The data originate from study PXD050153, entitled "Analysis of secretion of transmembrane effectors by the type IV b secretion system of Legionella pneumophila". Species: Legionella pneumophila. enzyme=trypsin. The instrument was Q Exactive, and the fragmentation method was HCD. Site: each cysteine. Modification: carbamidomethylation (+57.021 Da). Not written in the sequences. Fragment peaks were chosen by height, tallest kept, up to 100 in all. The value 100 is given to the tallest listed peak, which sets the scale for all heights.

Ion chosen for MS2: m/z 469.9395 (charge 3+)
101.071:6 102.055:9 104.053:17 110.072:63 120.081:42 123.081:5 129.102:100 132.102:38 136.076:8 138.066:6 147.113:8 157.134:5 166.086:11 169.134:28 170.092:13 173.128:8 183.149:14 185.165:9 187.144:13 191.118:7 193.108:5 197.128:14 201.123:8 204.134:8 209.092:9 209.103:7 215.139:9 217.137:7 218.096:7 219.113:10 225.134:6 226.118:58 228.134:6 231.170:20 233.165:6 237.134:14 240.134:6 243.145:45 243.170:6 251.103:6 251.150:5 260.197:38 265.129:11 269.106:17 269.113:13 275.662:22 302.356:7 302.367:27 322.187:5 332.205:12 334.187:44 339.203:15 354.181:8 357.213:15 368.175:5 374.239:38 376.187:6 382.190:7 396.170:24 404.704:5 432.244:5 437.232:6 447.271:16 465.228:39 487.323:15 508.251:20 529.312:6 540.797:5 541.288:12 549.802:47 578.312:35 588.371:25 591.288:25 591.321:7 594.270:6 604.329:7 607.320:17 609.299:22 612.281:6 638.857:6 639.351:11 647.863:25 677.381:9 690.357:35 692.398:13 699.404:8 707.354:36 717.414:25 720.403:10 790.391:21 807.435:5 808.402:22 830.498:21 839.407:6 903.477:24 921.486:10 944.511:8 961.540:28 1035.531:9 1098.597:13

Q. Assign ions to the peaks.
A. 102.06 = imm. E, 104.05 = imm. M, 110.07 = imm. H, 132.10 = y1, 183.15 = a2, 243.17 = y2-NH3, 260.20 = y2, 334.19 = int(PVH), 357.21 = y3-NH3, 368.18 = int(VHM), 374.24 = y3, 382.19 = int(HMI), 432.24 = y11 3+, 447.27 = b4, 465.23 = int(PVHM), 487.32 = y4, 540.80 = y9-H2O 2+, 541.29 = y9-NH3 2+, 549.80 = y9 2+, 578.31 = b5, 588.37 = y5, 638.86 = b11 2+, 639.35 = y11-NH3 2+, 647.86 = y11 2+, 699.40 = y6-H2O, 707.35 = int(PVHMIE), 717.41 = y6, 830.50 = y7, 903.48 = b8-H2O, 921.49 = b8, 944.51 = y8-NH3, 961.54 = y8, 1098.60 = y9

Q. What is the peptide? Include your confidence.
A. IPVHMIETINKL 99%